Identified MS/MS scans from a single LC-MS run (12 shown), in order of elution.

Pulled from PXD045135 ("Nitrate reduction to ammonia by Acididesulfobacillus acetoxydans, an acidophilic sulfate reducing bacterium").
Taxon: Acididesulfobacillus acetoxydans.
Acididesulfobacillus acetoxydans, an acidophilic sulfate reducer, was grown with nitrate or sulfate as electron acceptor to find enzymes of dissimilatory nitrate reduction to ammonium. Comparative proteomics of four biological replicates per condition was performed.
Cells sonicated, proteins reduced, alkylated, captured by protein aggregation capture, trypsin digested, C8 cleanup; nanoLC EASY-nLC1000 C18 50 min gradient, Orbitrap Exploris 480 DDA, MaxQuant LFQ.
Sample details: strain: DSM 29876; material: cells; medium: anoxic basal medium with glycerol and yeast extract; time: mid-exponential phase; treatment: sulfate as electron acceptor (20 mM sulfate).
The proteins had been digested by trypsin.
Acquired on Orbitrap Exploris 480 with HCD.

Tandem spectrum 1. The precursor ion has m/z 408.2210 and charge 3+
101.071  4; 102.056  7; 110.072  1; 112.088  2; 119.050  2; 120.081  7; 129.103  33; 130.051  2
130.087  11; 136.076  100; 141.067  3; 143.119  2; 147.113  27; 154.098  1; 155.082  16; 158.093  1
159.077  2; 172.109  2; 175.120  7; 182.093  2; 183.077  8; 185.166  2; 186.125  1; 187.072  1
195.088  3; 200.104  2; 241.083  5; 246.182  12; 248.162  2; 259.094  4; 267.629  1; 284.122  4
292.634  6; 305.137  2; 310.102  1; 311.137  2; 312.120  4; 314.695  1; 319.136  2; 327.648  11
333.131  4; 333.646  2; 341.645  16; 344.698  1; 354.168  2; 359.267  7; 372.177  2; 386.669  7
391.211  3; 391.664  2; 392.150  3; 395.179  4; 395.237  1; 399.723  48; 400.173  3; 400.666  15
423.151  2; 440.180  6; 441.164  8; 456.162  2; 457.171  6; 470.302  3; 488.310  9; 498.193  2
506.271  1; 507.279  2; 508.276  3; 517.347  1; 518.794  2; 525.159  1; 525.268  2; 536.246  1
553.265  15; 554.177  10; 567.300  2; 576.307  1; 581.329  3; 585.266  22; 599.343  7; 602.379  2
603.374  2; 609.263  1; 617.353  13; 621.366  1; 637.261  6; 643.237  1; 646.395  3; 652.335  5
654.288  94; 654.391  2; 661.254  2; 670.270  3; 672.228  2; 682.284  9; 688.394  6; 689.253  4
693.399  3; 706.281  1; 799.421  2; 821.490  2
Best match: ADSQKGQIFTK, probability 90%
Elemental formula: C53H87N15O18 | Source protein: Probable transcriptional regulatory protein DEACI_2344 (DEACI_2344, A0A8S0XXE8) | Order taken from the database: S3-Q4, G6-I8
Fragment assignments: [(147.113, "y1"), (248.162, "y2"), (395.237, "y3"), (693.399, "y6"), (821.490, "y7"), (518.794, "y9^2"), (576.307, "y10^2"), (187.072, "b2"), (129.103, "y1-H2O"), (130.087, "y1-NH3"), (567.300, "y10-H2O^2"), (159.077, "a2"), (101.071, "imm. Q"), (120.081, "imm. F")]

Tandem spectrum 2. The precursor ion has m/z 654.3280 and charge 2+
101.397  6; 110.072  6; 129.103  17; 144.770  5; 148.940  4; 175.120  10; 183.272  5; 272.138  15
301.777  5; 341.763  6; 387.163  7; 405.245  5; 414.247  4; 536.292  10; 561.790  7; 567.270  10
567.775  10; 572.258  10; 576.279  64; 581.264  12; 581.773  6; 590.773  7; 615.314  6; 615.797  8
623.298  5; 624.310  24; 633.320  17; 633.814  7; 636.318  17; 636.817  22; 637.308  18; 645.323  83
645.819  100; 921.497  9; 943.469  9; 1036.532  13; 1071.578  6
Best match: RDDYELRQGR, probability 90%
Elemental formula: C53H86N20O19 | Source protein: Phosphoglucomutase (DEACI_2489, A0A8S0X5N7) | Order taken from the database: Y4-G9
Fragment assignments: [(175.120, "y1"), (921.497, "y7"), (1036.532, "y8"), (576.279, "y9^2"), (272.138, "b2"), (387.163, "b3"), (567.270, "b9^2"), (567.775, "y9-NH3^2"), (645.323, "prec-H2O^2"), (645.819, "prec-NH3^2")]

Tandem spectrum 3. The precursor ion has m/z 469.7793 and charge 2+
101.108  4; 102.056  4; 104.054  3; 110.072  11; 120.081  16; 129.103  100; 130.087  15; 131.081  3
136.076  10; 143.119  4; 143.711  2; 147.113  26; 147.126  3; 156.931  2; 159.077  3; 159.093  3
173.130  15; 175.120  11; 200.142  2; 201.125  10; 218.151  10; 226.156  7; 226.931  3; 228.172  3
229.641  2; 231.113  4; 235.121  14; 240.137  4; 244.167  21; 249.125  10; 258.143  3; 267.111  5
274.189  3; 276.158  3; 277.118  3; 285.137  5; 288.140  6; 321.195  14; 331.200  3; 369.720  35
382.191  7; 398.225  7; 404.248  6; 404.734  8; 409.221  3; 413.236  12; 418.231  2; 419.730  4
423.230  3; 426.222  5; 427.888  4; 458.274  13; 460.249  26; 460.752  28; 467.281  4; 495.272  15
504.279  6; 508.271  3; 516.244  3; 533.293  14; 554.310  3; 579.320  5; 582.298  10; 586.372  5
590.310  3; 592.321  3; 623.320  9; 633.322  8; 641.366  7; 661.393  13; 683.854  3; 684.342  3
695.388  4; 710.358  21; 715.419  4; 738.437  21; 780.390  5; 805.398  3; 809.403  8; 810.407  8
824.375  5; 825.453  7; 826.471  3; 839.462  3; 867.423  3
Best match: ISPHFIPK, probability 98%
Elemental formula: C46H71N11O10 | Source protein: 3-oxoacyl-[acyl-carrier-protein] synthase 2 (DEACI_2641, A0A8S0X5W5) | Order taken from the database: H4-F5
Fragment assignments: [(147.113, "y1"), (244.167, "y2"), (641.366, "y5"), (321.195, "y5^2"), (738.437, "y6"), (369.720, "y6^2"), (825.453, "y7"), (413.236, "y7^2"), (201.125, "b2"), (582.298, "b5"), (695.388, "b6"), (129.103, "y1-H2O"), (130.087, "y1-NH3"), (226.156, "y2-H2O"), (173.130, "a2"), (554.310, "a5"), (382.191, "internal-PHF"), (495.272, "internal-PHFI"), (101.108, "imm. K"), (110.072, "imm. H"), (120.081, "imm. F")]

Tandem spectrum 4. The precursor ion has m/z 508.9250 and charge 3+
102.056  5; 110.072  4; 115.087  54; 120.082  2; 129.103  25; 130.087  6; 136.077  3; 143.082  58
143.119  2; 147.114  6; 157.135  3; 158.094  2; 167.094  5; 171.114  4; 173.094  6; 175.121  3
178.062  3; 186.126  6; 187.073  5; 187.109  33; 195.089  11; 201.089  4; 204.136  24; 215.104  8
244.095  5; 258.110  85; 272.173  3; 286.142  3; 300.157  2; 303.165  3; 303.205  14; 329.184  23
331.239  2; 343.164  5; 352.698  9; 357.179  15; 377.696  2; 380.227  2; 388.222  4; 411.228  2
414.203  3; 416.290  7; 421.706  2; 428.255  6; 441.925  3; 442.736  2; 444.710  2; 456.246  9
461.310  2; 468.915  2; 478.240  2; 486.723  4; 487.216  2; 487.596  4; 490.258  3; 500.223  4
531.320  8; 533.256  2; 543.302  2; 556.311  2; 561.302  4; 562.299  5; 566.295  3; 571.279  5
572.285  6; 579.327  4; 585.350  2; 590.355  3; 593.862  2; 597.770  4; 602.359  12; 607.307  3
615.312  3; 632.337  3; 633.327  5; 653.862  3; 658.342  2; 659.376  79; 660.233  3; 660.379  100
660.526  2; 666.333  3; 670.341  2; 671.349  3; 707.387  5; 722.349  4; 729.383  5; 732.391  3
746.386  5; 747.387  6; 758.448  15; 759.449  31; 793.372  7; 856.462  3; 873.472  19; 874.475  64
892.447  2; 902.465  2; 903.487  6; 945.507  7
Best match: GHFKYVADM(+15.99)ELAK, probability 90%
Elemental formula: C69H105N17O20S | Source protein: Uncharacterized ArCR, COG2043 (DEACI_1328, A0A8S0Y2D8) | Order taken from the database: G1-H2, F3-Y5, L11-A12
Fragment assignments: [(147.114, "y1"), (331.239, "y3"), (607.307, "y5"), (722.349, "y6"), (793.372, "y7"), (892.447, "y8"), (195.089, "b2"), (633.327, "b5"), (732.391, "b6"), (533.256, "b9^2"), (597.770, "b10^2"), (129.103, "y1-H2O"), (130.087, "y1-NH3"), (658.342, "y6-CH4SO"), (729.383, "y7-CH4SO"), (615.312, "b5-H2O"), (167.094, "a2"), (487.596, "prec-CH4SO^3"), (102.056, "imm. E"), (110.072, "imm. H"), (120.082, "imm. F"), (136.077, "imm. Y")]
Further peaks fit a co-eluting peptide: AADVGADLVGK [z=2] - b2 143.082, y2 204.136, b3 258.110, y3 303.205, b4 357.179, b5 414.203, y4 416.290, y5 531.320, y6 602.359, y7 659.376, y8 758.448, y9 873.472

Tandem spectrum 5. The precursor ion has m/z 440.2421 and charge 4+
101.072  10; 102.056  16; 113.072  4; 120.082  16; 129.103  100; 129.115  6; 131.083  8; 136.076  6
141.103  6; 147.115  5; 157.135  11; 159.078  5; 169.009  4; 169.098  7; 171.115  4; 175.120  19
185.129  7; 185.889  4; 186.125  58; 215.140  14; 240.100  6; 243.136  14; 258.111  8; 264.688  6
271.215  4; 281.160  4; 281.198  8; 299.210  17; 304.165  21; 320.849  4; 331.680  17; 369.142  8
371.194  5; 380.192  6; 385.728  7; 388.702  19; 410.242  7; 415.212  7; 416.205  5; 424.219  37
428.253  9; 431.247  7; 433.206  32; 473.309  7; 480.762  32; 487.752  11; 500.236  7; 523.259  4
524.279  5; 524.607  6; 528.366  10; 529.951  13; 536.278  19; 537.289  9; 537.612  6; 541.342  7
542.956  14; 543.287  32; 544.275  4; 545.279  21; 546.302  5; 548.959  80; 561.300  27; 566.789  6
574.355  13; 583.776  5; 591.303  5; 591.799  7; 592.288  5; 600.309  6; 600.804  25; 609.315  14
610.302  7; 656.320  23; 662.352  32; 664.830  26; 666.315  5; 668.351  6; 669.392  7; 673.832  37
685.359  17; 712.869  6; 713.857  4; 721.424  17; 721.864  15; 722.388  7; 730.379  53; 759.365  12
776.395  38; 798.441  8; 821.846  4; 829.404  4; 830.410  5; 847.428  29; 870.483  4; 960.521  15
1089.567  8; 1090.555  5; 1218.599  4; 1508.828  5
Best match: LGKIEQELANTKEER, probability 99%
Elemental formula: C74H128N22O27 | Source protein: Chaperone protein ClpB (clpB, A0A8S0WGE1) | Order taken from the database: none
Fragment assignments: [(175.120, "y1"), (304.165, "y2"), (433.206, "y3"), (561.300, "y4"), (281.160, "y4^2"), (662.352, "y5"), (331.680, "y5^2"), (776.395, "y6"), (388.702, "y6^2"), (847.428, "y7"), (424.219, "y7^2"), (960.521, "y8"), (480.762, "y8^2"), (320.849, "y8^3"), (1089.567, "y9"), (545.279, "y9^2"), (609.315, "y10^2"), (673.832, "y11^2"), (730.379, "y12^2"), (529.951, "y13^3"), (548.959, "y14^3"), (171.115, "b2"), (299.210, "b3"), (541.342, "b5"), (669.392, "b6"), (798.441, "b7"), (543.287, "y4-H2O"), (544.275, "y4-NH3"), (759.365, "y6-NH3"), (380.192, "y6-NH3^2"), (830.410, "y7-NH3"), (415.212, "y7-H2O^2"), (536.278, "y9-H2O^2"), (600.309, "y10-H2O^2"), (600.804, "y10-NH3^2"), (664.830, "y11-H2O^2"), (721.864, "y12-NH3^2"), (281.198, "b3-H2O"), (141.103, "b3-H2O^2"), (271.215, "a3"), (157.135, "internal-LA-CO"), (185.129, "internal-LA"), (186.125, "internal-GK"), (215.140, "internal-IE-CO"), (240.100, "internal-EQ-H2O"), (243.136, "internal-IE"), (258.111, "internal-EQ"), (371.194, "internal-IEQ"), (428.253, "internal-GKIE"), (500.236, "internal-IEQE"), (101.072, "imm. Q"), (102.056, "imm. E"), (129.115, "imm. R")]

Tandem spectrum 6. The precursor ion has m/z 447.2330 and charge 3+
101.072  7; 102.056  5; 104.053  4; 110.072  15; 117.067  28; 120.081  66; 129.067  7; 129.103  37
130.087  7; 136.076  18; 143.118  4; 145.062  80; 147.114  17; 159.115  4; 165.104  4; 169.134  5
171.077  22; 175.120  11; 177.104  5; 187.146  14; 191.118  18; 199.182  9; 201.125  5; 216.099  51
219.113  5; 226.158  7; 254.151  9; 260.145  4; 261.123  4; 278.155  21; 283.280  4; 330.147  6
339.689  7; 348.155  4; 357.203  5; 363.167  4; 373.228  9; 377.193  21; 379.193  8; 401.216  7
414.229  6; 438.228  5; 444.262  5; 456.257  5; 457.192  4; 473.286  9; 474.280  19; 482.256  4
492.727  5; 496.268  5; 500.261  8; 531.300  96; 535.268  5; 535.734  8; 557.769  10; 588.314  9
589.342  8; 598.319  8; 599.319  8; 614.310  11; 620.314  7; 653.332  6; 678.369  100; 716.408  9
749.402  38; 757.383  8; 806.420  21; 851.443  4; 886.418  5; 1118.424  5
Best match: GSGFFQKDGQIR, probability 99%
Elemental formula: C59H90N18O18 | Source protein: Uncharacterized protein (DEACI_0145, A0A8S0W661) | Order taken from the database: G1-S2, G3-F4, F5-Q6, G9-I11
Fragment assignments: [(175.120, "y1"), (473.286, "y4"), (588.314, "y5"), (716.408, "y6"), (496.268, "y8^2"), (598.319, "y10^2"), (145.062, "b2"), (456.257, "y4-NH3"), (414.229, "y7-NH3^2"), (117.067, "a2"), (101.072, "imm. Q"), (120.081, "imm. F")]

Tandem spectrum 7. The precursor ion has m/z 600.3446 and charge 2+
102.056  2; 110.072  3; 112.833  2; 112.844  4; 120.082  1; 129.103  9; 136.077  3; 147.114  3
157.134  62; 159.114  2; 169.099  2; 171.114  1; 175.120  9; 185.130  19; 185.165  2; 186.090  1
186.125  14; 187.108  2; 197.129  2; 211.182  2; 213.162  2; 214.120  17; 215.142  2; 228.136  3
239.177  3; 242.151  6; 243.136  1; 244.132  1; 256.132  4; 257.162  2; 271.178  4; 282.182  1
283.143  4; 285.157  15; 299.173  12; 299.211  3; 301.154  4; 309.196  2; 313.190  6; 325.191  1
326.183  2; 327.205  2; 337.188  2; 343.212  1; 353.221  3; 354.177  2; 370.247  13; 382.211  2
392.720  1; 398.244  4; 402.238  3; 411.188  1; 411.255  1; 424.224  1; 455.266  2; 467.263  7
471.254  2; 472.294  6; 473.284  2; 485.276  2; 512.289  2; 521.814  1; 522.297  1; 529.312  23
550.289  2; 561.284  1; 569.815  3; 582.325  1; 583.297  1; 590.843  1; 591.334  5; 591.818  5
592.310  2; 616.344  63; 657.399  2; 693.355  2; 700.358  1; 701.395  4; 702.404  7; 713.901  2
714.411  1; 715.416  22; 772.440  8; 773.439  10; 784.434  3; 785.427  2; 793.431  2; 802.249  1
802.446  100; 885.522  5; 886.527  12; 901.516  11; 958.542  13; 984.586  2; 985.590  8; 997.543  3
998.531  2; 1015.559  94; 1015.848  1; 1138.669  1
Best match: AIGGVSVSGPSIR, probability 99%
Elemental formula: C51H90N16O17 | Source protein: Glycerol operon regulatory protein (DEACI_0108, A0A8S0Y1H7) | Order taken from the database: A1-I2, P10-I12
Fragment assignments: [(175.120, "y1"), (472.294, "y4"), (529.312, "y5"), (616.344, "y6"), (715.416, "y7"), (802.446, "y8"), (901.516, "y9"), (958.542, "y10"), (1015.559, "y11"), (185.130, "b2"), (242.151, "b3"), (299.173, "b4"), (398.244, "b5"), (485.276, "b6"), (271.178, "y2-NH3"), (455.266, "y4-NH3"), (512.289, "y5-NH3"), (784.434, "y8-H2O"), (785.427, "y8-NH3"), (392.720, "y8-H2O^2"), (471.254, "y10-NH3^2"), (997.543, "y11-H2O"), (998.531, "y11-NH3"), (467.263, "b6-H2O"), (157.134, "a2"), (370.247, "a5"), (591.334, "prec-H2O^2"), (159.114, "internal-VS-CO"), (169.099, "internal-VS-H2O"), (171.114, "internal-IG"), (187.108, "internal-VS"), (228.136, "internal-IGG"), (244.132, "internal-GVS"), (301.154, "internal-GGVS"), (327.205, "internal-IGGV")]
Further peaks fit a co-eluting peptide: NVVLATGSLPAR [z=2] - b2 214.120, b3 313.190, y3 343.212, y7 701.395, y8 772.440, y9 885.522, y10 984.586

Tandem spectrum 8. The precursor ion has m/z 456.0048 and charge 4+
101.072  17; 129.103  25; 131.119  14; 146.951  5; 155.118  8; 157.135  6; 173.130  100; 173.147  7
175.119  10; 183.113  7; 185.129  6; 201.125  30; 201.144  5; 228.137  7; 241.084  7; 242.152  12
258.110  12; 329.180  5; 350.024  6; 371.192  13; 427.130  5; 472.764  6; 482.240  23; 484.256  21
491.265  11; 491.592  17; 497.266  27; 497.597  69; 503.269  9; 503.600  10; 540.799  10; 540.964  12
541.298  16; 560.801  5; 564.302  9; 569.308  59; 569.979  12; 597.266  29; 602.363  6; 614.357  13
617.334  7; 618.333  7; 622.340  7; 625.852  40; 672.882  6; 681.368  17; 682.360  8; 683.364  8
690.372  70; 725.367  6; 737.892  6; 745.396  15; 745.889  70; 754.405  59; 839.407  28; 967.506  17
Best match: LSLQELGLKNKDSYGR, probability 99%
Elemental formula: C79H133N23O26 | Source protein: Stage III sporulation protein AG (DEACI_2498, A0A8S0WPS5) | Order taken from the database: S13-G15
Fragment assignments: [(175.119, "y1"), (482.240, "y4"), (597.266, "y5"), (725.367, "y6"), (839.407, "y7"), (967.506, "y8"), (484.256, "y8^2"), (540.799, "y9^2"), (569.308, "y10^2"), (625.852, "y11^2"), (690.372, "y12^2"), (754.405, "y13^2"), (503.269, "y13^3"), (540.964, "y14^3"), (569.979, "y15^3"), (201.125, "b2"), (560.801, "y10-NH3^2"), (617.334, "y11-NH3^2"), (681.368, "y12-H2O^2"), (745.396, "y13-H2O^2"), (745.889, "y13-NH3^2"), (183.113, "b2-H2O"), (173.130, "a2"), (242.152, "internal-LQ"), (258.110, "internal-QE"), (101.072, "imm. Q"), (503.600, "y13^3 iso1"), (541.298, "y14^3 iso1")]

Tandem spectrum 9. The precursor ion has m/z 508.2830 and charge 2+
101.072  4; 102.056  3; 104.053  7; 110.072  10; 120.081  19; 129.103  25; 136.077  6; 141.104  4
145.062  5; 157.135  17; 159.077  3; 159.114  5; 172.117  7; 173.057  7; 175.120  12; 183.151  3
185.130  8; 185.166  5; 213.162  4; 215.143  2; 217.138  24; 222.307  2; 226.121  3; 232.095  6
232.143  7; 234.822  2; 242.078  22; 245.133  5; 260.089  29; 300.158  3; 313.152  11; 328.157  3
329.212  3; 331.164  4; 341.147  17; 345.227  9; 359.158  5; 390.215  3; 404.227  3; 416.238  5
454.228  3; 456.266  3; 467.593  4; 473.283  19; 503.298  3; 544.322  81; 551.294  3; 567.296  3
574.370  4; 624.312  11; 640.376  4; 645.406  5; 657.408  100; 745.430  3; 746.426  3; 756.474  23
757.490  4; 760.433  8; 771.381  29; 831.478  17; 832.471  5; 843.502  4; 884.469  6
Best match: DGSVLAQLGR, probability 99%
Elemental formula: C42H74N14O15 | Source protein: 1-deoxy-D-xylulose 5-phosphate reductoisomerase (dxr, A0A8S0XZQ8) | Order taken from the database: D1-G2
Fragment assignments: [(175.120, "y1"), (232.143, "y2"), (345.227, "y3"), (473.283, "y4"), (544.322, "y5"), (657.408, "y6"), (329.212, "y6^2"), (756.474, "y7"), (843.502, "y8"), (173.057, "b2"), (260.089, "b3"), (359.158, "b4"), (456.266, "y4-NH3"), (640.376, "y6-NH3"), (242.078, "b3-H2O"), (341.147, "b4-H2O"), (454.228, "b5-H2O"), (145.062, "a2"), (232.095, "a3"), (331.164, "a4"), (157.135, "internal-LA-CO"), (185.130, "internal-LA"), (185.166, "internal-VL-CO"), (213.162, "internal-VL"), (101.072, "imm. Q")]
Further peaks fit a co-eluting peptide: MLFGYTQR [z=2] - b2 245.133, y3 404.227, y4 567.296, y5 624.312, y6 771.381, y7 884.469

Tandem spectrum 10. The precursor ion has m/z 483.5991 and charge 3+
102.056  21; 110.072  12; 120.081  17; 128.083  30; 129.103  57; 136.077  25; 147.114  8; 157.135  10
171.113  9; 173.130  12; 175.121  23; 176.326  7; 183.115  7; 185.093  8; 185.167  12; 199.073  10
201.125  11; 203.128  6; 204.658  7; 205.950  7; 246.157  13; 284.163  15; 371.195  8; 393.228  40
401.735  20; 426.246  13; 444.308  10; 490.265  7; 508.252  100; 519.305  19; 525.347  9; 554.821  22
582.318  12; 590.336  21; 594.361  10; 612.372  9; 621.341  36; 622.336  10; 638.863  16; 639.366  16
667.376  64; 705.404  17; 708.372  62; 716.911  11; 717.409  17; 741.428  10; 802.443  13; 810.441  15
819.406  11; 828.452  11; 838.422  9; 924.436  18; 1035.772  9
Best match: KLPSVSESLDFAR, probability 99%
Elemental formula: C64H105N17O21 | Source protein: AAA ATPase central domain protein (DEACI_2569, A0A8S0W3Q4) | Order taken from the database: K1-V5
Fragment assignments: [(175.121, "y1"), (246.157, "y2"), (393.228, "y3"), (508.252, "y4"), (621.341, "y5"), (708.372, "y6"), (924.436, "y8"), (525.347, "b5"), (612.372, "b6"), (741.428, "b7"), (828.452, "b8"), (819.406, "y7-H2O"), (594.361, "b6-H2O"), (810.441, "b8-H2O"), (284.163, "internal-PSV"), (371.195, "internal-PSVS"), (102.056, "imm. E"), (120.081, "imm. F")]

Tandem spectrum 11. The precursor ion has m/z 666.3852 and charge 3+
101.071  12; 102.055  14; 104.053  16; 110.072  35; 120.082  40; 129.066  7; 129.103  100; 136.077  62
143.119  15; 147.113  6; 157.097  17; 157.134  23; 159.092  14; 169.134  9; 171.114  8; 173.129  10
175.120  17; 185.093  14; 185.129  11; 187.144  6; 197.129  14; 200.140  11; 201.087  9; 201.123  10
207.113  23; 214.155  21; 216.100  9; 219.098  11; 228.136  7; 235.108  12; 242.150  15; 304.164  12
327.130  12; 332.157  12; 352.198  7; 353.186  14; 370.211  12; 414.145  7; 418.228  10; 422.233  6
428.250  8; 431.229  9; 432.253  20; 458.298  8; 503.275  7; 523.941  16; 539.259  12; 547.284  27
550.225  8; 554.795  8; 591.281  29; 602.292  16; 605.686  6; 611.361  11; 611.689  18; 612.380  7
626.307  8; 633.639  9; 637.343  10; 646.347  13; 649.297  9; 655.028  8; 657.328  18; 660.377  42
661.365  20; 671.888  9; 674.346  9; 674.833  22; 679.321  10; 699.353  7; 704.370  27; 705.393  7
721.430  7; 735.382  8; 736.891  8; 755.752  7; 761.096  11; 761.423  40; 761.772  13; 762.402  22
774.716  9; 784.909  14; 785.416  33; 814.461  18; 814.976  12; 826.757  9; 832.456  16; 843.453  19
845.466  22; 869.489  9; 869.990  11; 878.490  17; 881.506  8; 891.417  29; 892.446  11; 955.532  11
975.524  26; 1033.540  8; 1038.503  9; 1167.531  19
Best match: QLQWVKQQLAKVEAKAE, probability 99%
Elemental formula: C90H149N25O26 | Order taken from the database: Q1-L2, K6-L9, A10-K11, V12-E13, A14-K15, A16-E17
Fragment assignments: [(219.098, "y2"), (418.228, "y4"), (646.347, "y6"), (845.466, "y8"), (671.888, "y12^2"), (721.430, "y13^2"), (814.461, "y14^2"), (878.490, "y15^2"), (242.150, "b2"), (370.211, "b3"), (201.087, "y2-H2O"), (869.489, "y15-H2O^2"), (869.990, "y15-NH3^2"), (352.198, "b3-H2O"), (353.186, "b3-NH3"), (539.259, "b4-NH3"), (637.343, "b5-H2O"), (881.506, "b15-NH3^2"), (101.071, "a1"), (214.155, "a2"), (660.377, "prec-H2O^3"), (102.055, "imm. E"), (159.092, "imm. W")]
Further peaks fit a co-eluting peptide: RYDDVLEFEKLSAEER [z=3] - y1 175.120, y2 304.164, b4 550.225, b5 649.297, y7 832.456, b7 891.417, b9 1167.531

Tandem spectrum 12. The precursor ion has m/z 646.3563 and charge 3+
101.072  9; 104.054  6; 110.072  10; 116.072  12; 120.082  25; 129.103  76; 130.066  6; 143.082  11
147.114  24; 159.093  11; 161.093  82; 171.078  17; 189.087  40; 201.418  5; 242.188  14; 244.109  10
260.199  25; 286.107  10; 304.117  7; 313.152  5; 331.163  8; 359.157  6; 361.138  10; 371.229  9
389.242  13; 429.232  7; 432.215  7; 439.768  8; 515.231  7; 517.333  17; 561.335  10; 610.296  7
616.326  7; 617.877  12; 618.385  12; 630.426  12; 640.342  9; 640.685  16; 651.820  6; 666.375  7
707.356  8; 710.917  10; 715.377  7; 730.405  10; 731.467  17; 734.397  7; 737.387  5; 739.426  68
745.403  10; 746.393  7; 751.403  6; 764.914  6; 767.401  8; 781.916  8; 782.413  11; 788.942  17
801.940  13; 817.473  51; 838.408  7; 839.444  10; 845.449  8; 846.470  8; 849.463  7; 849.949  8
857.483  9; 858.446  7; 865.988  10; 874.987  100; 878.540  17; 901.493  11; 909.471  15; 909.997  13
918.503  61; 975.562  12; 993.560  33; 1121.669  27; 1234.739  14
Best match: TSDGVGWLKDFTLKELK, probability 99%
Elemental formula: C89H141N21O27 | Source protein: Glycerophosphodiester phosphodiesterase domain protein (DEACI_1307, A0A8S0WML7) | Order taken from the database: none
Fragment assignments: [(147.114, "y1"), (260.199, "y2"), (389.242, "y3"), (517.333, "y4"), (630.426, "y5"), (731.467, "y6"), (878.540, "y7"), (439.768, "y7^2"), (993.560, "y8"), (1121.669, "y9"), (561.335, "y9^2"), (1234.739, "y10"), (617.877, "y10^2"), (710.917, "y11^2"), (739.426, "y12^2"), (817.473, "y14^2"), (874.987, "y15^2"), (918.503, "y16^2"), (189.087, "b2"), (304.117, "b3"), (361.138, "b4"), (839.444, "b15^2"), (129.103, "y1-H2O"), (242.188, "y2-H2O"), (371.229, "y3-H2O"), (975.562, "y8-H2O"), (865.988, "y15-H2O^2"), (909.997, "y16-NH3^2"), (171.078, "b2-H2O"), (286.107, "b3-H2O"), (161.093, "a2"), (640.342, "prec-H2O^3"), (640.685, "prec-NH3^3"), (244.109, "internal-GW"), (359.157, "internal-SDGV"), (120.082, "imm. F"), (159.093, "imm. W"), (618.385, "y10^2 iso1")]